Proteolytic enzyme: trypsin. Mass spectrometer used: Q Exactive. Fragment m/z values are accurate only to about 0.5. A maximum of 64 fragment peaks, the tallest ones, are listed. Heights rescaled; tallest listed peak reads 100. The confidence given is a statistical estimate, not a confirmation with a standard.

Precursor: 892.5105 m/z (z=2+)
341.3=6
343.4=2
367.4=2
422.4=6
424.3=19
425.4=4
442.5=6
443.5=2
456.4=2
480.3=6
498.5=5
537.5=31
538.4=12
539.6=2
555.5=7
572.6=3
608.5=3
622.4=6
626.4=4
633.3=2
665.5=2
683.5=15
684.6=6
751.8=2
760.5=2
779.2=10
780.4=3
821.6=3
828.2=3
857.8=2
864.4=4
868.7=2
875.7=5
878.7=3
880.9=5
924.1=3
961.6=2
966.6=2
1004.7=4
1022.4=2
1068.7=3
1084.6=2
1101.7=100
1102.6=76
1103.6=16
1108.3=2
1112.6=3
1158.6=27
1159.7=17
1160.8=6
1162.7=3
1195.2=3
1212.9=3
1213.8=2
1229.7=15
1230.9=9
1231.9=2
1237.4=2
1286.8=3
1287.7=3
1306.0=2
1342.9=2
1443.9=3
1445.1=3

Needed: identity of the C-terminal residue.
Lysine [K].

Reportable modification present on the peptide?
Yes, the peptide bears carbamidomethylation on the N-terminus.

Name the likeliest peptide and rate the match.
1. (+57.02)-AVITLQPPWVSIFQK 90%

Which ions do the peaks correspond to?
y3 (422.4); y5 (622.4); y8 (1004.7); y9 (1101.7); y10 (1229.7); y11 (1342.9); y12 (1443.9); y13^2 (779.2); b3 (341.3); b4 (442.5); b5 (555.5); b6 (683.5); b10 (1162.7); b4-H2O (424.3); b5-H2O (537.5); b6-H2O (665.5); b4-H2O+i (425.4); b4+i (443.5); b5-H2O+i (538.4); b6+i (684.6); y9+i (1102.6); y12+i (1445.1)

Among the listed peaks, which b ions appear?
b3, b4, b5, b6 and b10.

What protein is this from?
High affinity immunoglobulin gamma Fc receptor I (Fcgr1, P26151), residues 32 to 46.

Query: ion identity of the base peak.
m/z 1101.7 represents y9, namely the last 9 residues (PPWVSIFQK), charge 1+.